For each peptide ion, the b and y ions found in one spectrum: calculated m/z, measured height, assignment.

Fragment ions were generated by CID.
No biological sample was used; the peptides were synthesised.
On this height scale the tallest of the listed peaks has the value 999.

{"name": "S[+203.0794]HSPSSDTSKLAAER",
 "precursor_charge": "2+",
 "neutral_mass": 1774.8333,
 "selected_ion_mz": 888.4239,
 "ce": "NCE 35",
 "data": [[1601.729,40,"b14"],[1472.686,20,"b13"],[1401.649,30,"b12"],[1348.670,340,"y13"],[1330.612,80,"b11"],[1261.638,939,"y12"],[1217.528,30,"b10"],[1164.585,20,"y11"],[1077.553,30,"y10"],[990.521,40,"y9"],[901.353,30,"b7"],[875.495,220,"y8"],[774.447,40,"y7"],[743.368,40,"y14++"],[699.294,70,"b5"],[687.415,30,"y6"],[674.839,999,"y13++"],[665.810,60,"b11++"],[631.323,240,"y12++"],[559.320,90,"y5"],[515.210,60,"b3"],[495.764,20,"y9++"],[446.236,100,"y4"],[428.178,60,"b2"],[375.199,40,"y3"],[304.162,10,"y2"]]}

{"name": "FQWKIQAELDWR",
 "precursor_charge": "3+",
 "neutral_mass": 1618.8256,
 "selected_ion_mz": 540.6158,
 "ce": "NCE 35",
 "data": [[1031.531,20,"b8"],[1030.532,20,"y8"],[917.448,10,"y7"],[902.488,20,"b7"],[831.451,30,"b6"],[789.389,60,"y6"],[736.886,70,"y11++"],[723.364,10,"b11++"],[718.352,50,"y5"],[703.393,40,"b5"],[672.857,999,"y10++"],[630.325,160,"b10++"],[590.309,30,"b4"],[589.309,80,"y4"],[579.817,70,"y9++"],[572.811,40,"b9++"],[516.269,110,"b8++"],[515.769,10,"y8++"],[476.225,100,"y3"],[462.214,40,"b3"],[459.227,20,"y7++"],[451.748,30,"b7++"],[416.229,20,"b6++"],[395.198,10,"y6++"],[361.198,500,"y2"],[276.134,220,"b2"],[175.119,10,"y1"]]}

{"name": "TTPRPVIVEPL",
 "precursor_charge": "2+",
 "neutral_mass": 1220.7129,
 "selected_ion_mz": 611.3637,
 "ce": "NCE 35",
 "data": [[1019.625,80,"y9"],[993.573,999,"b9"],[864.530,350,"b8"],[766.471,70,"y7"],[765.462,140,"b7"],[652.378,40,"b6"],[570.350,30,"y5"],[560.840,20,"y10++"],[545.816,70,"b10++"],[510.316,230,"y9++"],[497.290,100,"b9++"],[457.266,40,"y4"],[456.257,30,"b4"],[432.769,20,"b8++"],[358.197,130,"y3"],[229.155,460,"y2"],[203.103,20,"b2"]]}

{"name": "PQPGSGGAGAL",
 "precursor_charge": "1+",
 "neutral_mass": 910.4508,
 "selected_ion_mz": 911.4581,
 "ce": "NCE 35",
 "data": [[780.363,110,"b10"],[709.326,20,"b9"],[686.347,999,"y9"],[652.305,40,"b8"],[467.225,10,"b5"]]}

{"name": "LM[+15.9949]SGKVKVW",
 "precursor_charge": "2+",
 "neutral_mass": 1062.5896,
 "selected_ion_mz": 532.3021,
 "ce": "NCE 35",
 "data": [[859.507,656,"b8"],[803.477,999,"y7"],[760.439,437,"b7"],[716.445,156,"y6"],[659.424,62,"y5"],[632.344,187,"b6"],[475.760,624,"y8++"],[432.261,187,"y3"],[430.257,874,"b8++"],[405.180,31,"b4"],[402.242,156,"y7++"],[380.723,94,"b7++"],[348.159,62,"b3"],[304.166,343,"y2"],[261.127,250,"b2"],[205.097,468,"y1"]]}

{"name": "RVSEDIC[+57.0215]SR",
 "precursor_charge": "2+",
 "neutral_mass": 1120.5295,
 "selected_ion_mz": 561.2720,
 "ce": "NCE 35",
 "data": [[965.436,152,"y8"],[947.425,114,"b8"],[866.367,101,"y7"],[860.393,114,"b7"],[779.335,13,"y6"],[700.362,152,"b6"],[650.293,114,"y5"],[587.278,936,"b5"],[535.266,999,"y4"],[483.221,51,"y8++"],[474.216,13,"b8++"],[472.251,126,"b4"],[433.687,38,"y7++"],[430.700,114,"b7++"],[422.182,38,"y3"],[343.209,13,"b3"],[262.151,25,"y2"],[175.119,51,"y1"]]}

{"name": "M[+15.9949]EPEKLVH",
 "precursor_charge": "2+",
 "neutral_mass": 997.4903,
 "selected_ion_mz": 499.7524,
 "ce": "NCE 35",
 "data": [[851.462,60,"y7"],[843.428,639,"b7"],[744.360,60,"b6"],[722.420,999,"y6"],[631.276,10,"b5"],[625.367,10,"y5"],[426.235,110,"y7++"],[422.218,40,"b7++"],[372.683,20,"b6++"],[368.229,90,"y3"],[361.713,230,"y6++"],[277.085,220,"b2"],[255.145,50,"y2"],[248.666,190,"y4++"],[156.077,310,"y1"]]}

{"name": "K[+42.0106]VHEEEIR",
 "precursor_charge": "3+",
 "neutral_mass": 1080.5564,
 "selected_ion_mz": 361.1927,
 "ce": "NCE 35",
 "data": [[794.368,10,"b6"],[675.331,70,"y5"],[665.325,30,"b5"],[546.288,130,"y4"],[536.283,50,"b4"],[456.233,360,"y7++"],[417.246,300,"y3"],[407.240,999,"b3"],[397.688,170,"b6++"],[338.169,20,"y5++"],[333.166,230,"b5++"],[288.203,260,"y2"],[270.181,70,"b2"],[268.645,100,"b4++"],[204.124,40,"b3++"],[175.119,150,"y1"]]}

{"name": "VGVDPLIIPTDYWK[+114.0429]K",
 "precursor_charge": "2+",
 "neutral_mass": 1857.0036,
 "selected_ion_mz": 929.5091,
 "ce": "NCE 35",
 "data": [[1487.826,130,"y11"],[1469.767,10,"b13"],[1390.773,20,"y10"],[1277.689,110,"y9"],[1164.605,599,"y8"],[1120.625,20,"b11"],[1051.521,999,"y7"],[954.468,20,"y6"],[853.420,10,"y5"],[807.497,300,"b8"],[801.930,30,"y12++"],[744.417,250,"y11++"],[738.393,70,"y4"],[695.890,40,"y10++"],[694.413,240,"b7"],[581.329,40,"b6"],[575.330,20,"y3"],[389.251,20,"y2"],[371.193,50,"b4"]]}

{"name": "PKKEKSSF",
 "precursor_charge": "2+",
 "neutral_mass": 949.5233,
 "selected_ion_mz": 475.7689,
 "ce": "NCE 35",
 "data": [[853.478,111,"y7"],[785.452,389,"b7"],[725.383,999,"y6"],[698.420,111,"b6"],[611.388,166,"b5"],[597.288,222,"y5"],[483.293,55,"b4"],[468.245,666,"y4"],[427.243,333,"y7++"],[393.229,999,"b7++"],[363.195,111,"y6++"],[354.250,166,"b3"],[340.150,55,"y3"],[253.118,222,"y2"],[242.150,55,"b4++"],[234.626,278,"y4++"],[226.155,444,"b2"],[166.086,500,"y1"]]}

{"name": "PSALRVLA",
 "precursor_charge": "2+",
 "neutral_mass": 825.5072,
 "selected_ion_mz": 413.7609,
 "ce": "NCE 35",
 "data": [[737.467,60,"b7"],[729.462,150,"y7"],[642.430,470,"y6"],[624.383,180,"b6"],[571.393,200,"y5"],[525.314,90,"b5"],[458.309,170,"y4"],[369.213,999,"b4"],[365.235,30,"y7++"],[321.719,90,"y6++"],[312.695,150,"b6++"],[302.207,20,"y3"],[286.200,20,"y5++"],[263.161,50,"b5++"],[256.129,100,"b3"],[203.139,60,"y2"],[185.092,170,"b2"]]}